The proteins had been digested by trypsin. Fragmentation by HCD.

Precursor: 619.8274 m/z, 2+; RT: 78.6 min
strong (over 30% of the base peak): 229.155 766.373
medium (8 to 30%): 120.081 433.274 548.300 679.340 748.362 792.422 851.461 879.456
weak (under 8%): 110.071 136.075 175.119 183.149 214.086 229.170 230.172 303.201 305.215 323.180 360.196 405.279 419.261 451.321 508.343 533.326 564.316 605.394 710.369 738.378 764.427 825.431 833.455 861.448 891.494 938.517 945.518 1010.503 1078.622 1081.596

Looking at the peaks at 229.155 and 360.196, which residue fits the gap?
The gap is 131.041, which matches methionine (M), residue mass 131.040.

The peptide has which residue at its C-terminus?
That is leucine or isoleucine (L/I).

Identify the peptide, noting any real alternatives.
[TMTpro]-QMDSLMPL 0.99

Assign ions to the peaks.
229.155  y2
766.373  b4
879.456  b5
679.340  b3
748.362  b4-H2O
851.461  a5
433.274  b1
861.448  b5-H2O
738.378  a4
305.215  tag ion
564.316  b2
1010.503  b6
360.196  y3
405.279  a1